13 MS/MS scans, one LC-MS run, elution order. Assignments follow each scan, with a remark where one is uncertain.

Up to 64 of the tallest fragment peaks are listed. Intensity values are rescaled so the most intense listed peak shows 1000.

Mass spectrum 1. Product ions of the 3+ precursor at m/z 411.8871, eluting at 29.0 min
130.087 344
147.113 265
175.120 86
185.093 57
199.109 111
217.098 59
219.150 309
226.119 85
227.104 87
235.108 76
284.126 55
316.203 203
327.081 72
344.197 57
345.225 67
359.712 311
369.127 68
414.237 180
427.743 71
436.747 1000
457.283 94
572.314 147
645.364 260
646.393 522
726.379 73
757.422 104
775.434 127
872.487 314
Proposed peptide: VFDPEGK(cam)GSLK
P(correct): 35%
Observed mass: 1232.639 Da
Ions assigned: 147.113 y1, 646.393 y6, 775.434 y7, 872.487 y8, 436.747 y8(2+), 130.087 y1-NH3, 757.422 y7-H2O, 427.743 y8-H2O(2+), 219.150 a2, 199.109 int. PE-CO, 227.104 int. PE, 284.126 int. PEG

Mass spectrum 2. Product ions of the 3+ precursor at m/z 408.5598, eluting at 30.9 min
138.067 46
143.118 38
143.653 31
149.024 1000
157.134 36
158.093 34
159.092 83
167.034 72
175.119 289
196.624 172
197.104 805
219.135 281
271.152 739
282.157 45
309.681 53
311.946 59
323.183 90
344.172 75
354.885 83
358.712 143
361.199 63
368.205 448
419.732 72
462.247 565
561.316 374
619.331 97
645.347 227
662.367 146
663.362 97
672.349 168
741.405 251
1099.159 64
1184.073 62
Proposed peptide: (cam)-GRPPPTVTWR
P(correct): 65%
Observed mass: 1222.658 Da
Ions assigned: 175.119 y1, 361.199 y2, 462.247 y3, 561.316 y4, 662.367 y5, 271.152 b2, 368.205 b3, 663.362 b6, 158.093 y1-NH3, 344.172 y2-NH3, 741.405 y6-H2O, 419.732 y7-H2O(2+), 645.347 b6-H2O, 159.092 imm. W

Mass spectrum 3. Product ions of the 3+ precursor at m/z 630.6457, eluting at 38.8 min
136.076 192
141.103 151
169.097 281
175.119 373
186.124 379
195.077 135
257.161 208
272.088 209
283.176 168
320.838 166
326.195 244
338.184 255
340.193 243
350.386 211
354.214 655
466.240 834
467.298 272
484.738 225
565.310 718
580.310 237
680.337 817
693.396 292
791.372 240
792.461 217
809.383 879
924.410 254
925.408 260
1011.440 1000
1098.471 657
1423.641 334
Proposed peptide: (cam)-LPAKPEVSSDEDVQYR
P(correct): 70%
Observed mass: 1888.915 Da
Ions assigned: 175.119 y1, 338.184 y2, 466.240 y3, 565.310 y4, 680.337 y5, 809.383 y6, 924.410 y7, 1011.440 y8, 1098.471 y9, 1423.641 y12, 467.298 b4, 693.396 b6, 792.461 b7, 791.372 y6-H2O, 141.103 int. PA-CO, 169.097 int. PA, 136.076 imm. Y, 925.408 y7 isotope

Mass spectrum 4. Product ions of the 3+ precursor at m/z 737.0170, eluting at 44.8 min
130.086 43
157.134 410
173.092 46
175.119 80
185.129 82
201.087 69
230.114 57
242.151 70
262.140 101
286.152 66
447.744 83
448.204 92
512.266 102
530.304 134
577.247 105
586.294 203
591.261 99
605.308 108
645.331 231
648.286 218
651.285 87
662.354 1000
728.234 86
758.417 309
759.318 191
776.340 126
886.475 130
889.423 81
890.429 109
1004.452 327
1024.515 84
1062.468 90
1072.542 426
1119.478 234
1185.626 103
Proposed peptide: ALQEAHQQALDDLQAEE(cam)DK
P(correct): 65%
Not ruled out: ALQEAHQQALDDLQAE(cam)EDK, probability 5%
Same sequence; the site is what is uncertain.
Observed mass: 2208.029 Da
Ions assigned (first sequence): 262.140 y2, 448.204 y3, 577.247 y4, 648.286 y5, 776.340 y6, 889.423 y7, 1004.452 y8, 1119.478 y9, 185.129 b2, 130.086 y1-NH3, 759.318 y6-NH3, 157.134 a2, 173.092 int. EA-CO, 201.087 int. EA, 242.151 int. LQ

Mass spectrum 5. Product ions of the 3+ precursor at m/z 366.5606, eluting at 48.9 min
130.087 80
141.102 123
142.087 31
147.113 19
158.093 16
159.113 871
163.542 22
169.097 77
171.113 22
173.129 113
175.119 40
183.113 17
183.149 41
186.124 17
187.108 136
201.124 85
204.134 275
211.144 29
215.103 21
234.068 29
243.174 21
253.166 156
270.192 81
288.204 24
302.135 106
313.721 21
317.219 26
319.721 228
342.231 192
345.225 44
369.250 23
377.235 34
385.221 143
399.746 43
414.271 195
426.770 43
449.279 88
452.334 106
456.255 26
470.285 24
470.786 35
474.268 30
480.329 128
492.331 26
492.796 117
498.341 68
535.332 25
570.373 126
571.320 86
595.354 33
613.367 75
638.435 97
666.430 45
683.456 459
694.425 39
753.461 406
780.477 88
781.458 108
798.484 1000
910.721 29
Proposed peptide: unknown
Observed mass: 1096.660 Da

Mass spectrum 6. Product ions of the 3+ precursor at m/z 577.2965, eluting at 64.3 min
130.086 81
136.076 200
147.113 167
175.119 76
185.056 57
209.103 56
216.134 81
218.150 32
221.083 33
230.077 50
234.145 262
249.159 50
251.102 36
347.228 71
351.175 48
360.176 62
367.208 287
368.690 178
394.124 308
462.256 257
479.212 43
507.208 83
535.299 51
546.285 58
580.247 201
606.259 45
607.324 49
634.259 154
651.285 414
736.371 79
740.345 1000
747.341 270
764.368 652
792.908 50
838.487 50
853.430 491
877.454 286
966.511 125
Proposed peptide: DNGK(fo)HALIIYDDLSK
P(correct): 80%
Not ruled out: (fo)-DNGKHALIIYDDLSK, probability 10%
Same sequence; the site is what is uncertain.
Observed mass: 1728.868 Da
Ions assigned (first sequence): 147.113 y1, 234.145 y2, 347.228 y3, 462.256 y4, 740.345 y6, 853.430 y7, 966.511 y8, 230.077 b2, 580.247 b5, 651.285 b6, 764.368 b7, 877.454 b8, 130.086 y1-NH3, 216.134 y2-H2O, 634.259 b6-NH3, 747.341 b7-NH3, 736.371 a7, 209.103 int. HA, 351.175 int. GK(fo)H, 394.124 int. YDD, 507.208 int. IYDD, 136.076 imm. Y

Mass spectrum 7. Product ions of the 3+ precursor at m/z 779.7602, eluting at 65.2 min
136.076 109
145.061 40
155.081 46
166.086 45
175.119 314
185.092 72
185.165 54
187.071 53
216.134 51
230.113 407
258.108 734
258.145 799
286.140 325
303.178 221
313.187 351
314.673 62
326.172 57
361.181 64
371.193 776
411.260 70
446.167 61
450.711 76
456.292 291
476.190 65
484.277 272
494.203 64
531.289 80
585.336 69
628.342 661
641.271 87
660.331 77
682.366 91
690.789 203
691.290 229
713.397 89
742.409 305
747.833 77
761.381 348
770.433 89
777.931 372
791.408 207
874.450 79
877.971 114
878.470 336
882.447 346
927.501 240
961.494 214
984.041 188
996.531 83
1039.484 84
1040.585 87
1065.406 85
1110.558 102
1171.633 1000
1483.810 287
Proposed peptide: (cam)-AELLVAEAPSKPITVTVEEQR
P(correct): 65%
Not ruled out: AE(cam)LLVAEAPSKPITVTVEEQR, probability 10%
Same sequence; the site is what is uncertain.
Observed mass: 2336.259 Da
Ions assigned (first sequence): 175.119 y1, 303.178 y2, 660.331 y5, 761.381 y6, 961.494 y8, 1171.633 y10, 1483.810 y13, 742.409 y13(2+), 777.931 y14(2+), 877.971 y16(2+), 927.501 y17(2+), 984.041 y18(2+), 1040.585 y19(2+), 258.108 b2, 371.193 b3, 484.277 b4, 230.113 a2, 185.092 int. PS, 216.134 int. SK, 313.187 int. PSK, 411.260 int. PITV

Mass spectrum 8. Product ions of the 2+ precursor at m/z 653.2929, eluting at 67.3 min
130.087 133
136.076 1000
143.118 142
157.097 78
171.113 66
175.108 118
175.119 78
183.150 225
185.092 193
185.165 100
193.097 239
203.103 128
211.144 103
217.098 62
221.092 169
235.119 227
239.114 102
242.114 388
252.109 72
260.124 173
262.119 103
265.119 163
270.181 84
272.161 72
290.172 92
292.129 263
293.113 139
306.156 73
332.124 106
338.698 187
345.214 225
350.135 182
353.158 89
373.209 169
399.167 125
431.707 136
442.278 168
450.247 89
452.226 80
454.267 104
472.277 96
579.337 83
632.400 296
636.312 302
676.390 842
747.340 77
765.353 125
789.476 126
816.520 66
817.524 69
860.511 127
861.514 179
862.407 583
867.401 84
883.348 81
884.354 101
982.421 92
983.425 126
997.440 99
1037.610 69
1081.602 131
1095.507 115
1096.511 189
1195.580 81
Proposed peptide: unidentified
Observed mass: 1304.571 Da

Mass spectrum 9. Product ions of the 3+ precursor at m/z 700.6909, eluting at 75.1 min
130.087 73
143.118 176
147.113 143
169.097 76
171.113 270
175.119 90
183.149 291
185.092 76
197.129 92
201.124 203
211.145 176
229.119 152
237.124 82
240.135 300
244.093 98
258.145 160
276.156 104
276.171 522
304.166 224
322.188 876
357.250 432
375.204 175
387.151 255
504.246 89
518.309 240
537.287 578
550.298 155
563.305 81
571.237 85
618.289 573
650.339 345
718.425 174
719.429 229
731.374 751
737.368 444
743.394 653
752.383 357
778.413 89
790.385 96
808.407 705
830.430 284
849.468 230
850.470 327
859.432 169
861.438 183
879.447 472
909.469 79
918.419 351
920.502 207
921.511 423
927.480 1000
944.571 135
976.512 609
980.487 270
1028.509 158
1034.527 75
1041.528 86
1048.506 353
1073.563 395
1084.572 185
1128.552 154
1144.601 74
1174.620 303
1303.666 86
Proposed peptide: (cam)-VFAENLAGLSNPSPSSDPIK
P(correct): 70%
Observed mass: 2099.051 Da
Ions assigned: 147.113 y1, 357.250 y3, 743.394 y7, 830.430 y8, 927.480 y9, 1041.528 y10, 1128.552 y11, 304.166 b2, 375.204 b3, 504.246 b4, 618.289 b5, 731.374 b6, 859.432 b8, 130.087 y1-NH3, 909.469 y9-H2O, 276.171 a2, 240.135 int. GLS-H2O, 258.145 int. GLS, 387.151 int. PSSD, 571.237 int. PSPSSD

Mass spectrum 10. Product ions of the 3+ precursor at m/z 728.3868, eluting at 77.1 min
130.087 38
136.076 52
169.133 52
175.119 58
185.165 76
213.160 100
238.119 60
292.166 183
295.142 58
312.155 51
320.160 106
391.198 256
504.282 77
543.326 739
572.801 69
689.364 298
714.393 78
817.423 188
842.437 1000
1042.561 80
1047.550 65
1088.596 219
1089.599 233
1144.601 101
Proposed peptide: (cam)-VYAINAAGVGPASLPSDPVTAR
P(correct): 40%
Observed mass: 2182.139 Da
Ions assigned: 175.119 y1, 543.326 y5, 842.437 y8, 1042.561 y10, 320.160 b2, 391.198 b3, 504.282 b4, 689.364 b6, 817.423 b8, 292.166 a2, 312.155 int. DPV, 136.076 imm. Y

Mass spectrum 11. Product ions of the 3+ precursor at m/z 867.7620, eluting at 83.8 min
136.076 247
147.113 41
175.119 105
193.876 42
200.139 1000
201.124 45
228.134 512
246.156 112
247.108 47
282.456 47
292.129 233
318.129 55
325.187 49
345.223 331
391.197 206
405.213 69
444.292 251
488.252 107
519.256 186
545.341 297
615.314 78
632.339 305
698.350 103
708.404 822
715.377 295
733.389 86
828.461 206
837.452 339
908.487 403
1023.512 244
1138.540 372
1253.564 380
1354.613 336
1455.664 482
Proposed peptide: (cam)-GLYQLTINSVTTDDDAEYTVVAR
P(correct): 65%
Observed mass: 2600.264 Da
Ions assigned: 175.119 y1, 246.156 y2, 345.223 y3, 444.292 y4, 545.341 y5, 708.404 y6, 837.452 y7, 908.487 y8, 1023.512 y9, 1138.540 y10, 1253.564 y11, 1354.613 y12, 1455.664 y13, 228.134 b2, 391.197 b3, 519.256 b4, 632.339 b5, 733.389 b6, 615.314 b5-NH3, 715.377 b6-H2O, 828.461 b7-H2O, 200.139 a2, 201.124 int. VT, 292.129 int. YQ, 318.129 int. TTD, 405.213 int. LYQ, 136.076 imm. Y

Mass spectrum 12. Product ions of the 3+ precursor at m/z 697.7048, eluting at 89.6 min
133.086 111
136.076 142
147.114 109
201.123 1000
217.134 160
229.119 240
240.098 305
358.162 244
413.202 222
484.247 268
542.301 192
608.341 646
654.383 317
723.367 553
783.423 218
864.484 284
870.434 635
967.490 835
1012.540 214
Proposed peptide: DIEIKPSVELPFN(deam)TFNVK
P(correct): 85%
Not ruled out: DIEIKPSVELPFNTFN(deam)VK, probability 5%
Same sequence; the site is what is uncertain.
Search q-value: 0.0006
Observed mass: 2090.093 Da
Ions assigned (first sequence): 147.114 y1, 608.341 y5, 723.367 y6, 870.434 y7, 967.490 y8, 484.247 y8(2+), 229.119 b2, 358.162 b3, 783.423 b7, 864.484 b8-H2O, 201.123 a2, 413.202 int. PSVE

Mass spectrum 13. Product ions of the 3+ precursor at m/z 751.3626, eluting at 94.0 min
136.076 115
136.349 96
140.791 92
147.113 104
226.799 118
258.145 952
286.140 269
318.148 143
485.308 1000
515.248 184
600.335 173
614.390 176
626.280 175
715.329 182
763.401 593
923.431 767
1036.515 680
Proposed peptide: (cam)-DLQTEASLDSVLC(cam)YDPVAAK
P(correct): 35%
Observed mass: 2251.066 Da
Ions assigned: 147.113 y1, 485.308 y5, 600.335 y6, 763.401 y7, 923.431 y8, 1036.515 y9, 286.140 b2, 515.248 b4, 715.329 b6, 626.280 b5-H2O, 258.145 a2, 136.076 imm. Y

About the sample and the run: Sample origin: Mus musculus. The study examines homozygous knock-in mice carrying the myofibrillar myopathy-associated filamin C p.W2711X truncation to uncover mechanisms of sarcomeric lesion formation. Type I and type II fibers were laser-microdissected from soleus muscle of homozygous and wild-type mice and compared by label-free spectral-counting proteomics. Conditions of this sample: material: soleus muscle fiber sarcoplasm, laser-microdissected; extract: tryptic digest. Protease for the digest: trypsin. Measured on Q Exactive.